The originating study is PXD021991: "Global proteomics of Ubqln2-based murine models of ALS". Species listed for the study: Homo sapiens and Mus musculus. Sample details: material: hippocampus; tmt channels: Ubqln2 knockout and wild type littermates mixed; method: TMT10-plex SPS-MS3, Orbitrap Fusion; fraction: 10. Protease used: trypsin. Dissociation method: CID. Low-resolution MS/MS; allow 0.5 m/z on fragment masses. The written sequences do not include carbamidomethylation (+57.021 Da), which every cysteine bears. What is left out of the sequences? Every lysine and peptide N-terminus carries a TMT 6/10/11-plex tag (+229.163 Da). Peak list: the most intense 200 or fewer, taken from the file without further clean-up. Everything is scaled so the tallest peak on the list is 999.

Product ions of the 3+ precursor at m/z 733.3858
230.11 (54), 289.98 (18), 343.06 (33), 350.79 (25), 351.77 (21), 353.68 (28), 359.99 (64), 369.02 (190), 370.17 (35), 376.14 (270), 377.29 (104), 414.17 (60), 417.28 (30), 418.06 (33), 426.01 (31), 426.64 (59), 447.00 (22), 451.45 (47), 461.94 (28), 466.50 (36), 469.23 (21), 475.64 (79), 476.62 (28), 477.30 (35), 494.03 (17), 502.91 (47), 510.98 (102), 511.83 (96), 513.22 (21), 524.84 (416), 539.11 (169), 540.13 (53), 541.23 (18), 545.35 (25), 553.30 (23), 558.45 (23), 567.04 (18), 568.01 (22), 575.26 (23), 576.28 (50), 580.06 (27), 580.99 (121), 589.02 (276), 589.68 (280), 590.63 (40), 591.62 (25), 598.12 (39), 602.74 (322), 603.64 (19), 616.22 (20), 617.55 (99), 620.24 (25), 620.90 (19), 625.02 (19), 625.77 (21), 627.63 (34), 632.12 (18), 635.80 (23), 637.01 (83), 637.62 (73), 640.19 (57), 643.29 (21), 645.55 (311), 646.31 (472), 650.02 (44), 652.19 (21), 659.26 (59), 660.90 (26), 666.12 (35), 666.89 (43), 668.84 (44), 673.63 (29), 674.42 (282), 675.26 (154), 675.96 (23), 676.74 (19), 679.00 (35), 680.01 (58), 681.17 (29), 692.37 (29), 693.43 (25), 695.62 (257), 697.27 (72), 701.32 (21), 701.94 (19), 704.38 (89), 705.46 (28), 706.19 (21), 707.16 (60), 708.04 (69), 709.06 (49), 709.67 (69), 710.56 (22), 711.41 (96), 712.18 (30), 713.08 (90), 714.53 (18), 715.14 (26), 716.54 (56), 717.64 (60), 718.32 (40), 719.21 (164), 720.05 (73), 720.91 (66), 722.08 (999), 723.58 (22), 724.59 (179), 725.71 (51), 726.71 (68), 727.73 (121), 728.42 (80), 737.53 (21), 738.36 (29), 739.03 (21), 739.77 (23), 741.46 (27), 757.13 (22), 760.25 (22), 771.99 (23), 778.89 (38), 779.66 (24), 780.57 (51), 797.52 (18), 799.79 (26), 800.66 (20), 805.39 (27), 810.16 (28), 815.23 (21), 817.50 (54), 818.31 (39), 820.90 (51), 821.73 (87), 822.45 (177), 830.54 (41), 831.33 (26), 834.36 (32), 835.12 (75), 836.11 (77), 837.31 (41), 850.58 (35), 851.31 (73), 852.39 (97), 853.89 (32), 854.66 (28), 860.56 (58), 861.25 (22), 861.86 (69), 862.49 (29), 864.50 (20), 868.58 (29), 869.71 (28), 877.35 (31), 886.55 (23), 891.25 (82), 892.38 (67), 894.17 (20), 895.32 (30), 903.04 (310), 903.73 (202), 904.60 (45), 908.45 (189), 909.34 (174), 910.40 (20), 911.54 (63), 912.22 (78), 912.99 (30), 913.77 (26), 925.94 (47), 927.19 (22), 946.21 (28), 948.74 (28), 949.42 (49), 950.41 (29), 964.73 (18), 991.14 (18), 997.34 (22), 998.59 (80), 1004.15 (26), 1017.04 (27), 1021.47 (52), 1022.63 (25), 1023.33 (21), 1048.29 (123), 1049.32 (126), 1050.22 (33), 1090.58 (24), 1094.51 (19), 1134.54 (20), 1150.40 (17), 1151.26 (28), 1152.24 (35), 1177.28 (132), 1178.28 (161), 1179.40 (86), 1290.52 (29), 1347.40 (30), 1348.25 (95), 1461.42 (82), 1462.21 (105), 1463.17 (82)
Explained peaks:
y1 376.14
y2 539.11
y3 640.19
y4²⁺ 369.02
y5 851.31
y6 908.45
y7 1021.47
y8 1150.40
b5 704.38
b6 835.12
b8 1048.29
b8²⁺ 524.84
b9 1177.28
b9²⁺ 589.68
b10 1290.52
b10²⁺ 646.31
b11 1347.40
b11²⁺ 674.42
b12 1461.42
y4-H2O 719.21
y6-NH3 891.25
b12-H2O²⁺ 722.08
b15-H2O²⁺ 903.04
y2 13C 540.13
b5 13C 705.46
y4-H2O 13C 720.05
y7 13C 1022.63
Match: MTNGAMNVEIGNPTYK
Reliability: 99%
Modified residues: only the fixed ones; Elemental formula: C89[13C]8H158N22[15N]2O29S2; Error: +3.6 ppm; Explained intensity: 35%; Bonds covered: 10 of 15; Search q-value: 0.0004; Neutral mass: 2197.136 Da; Residues the ladder does not order: M1-A5, N7-V8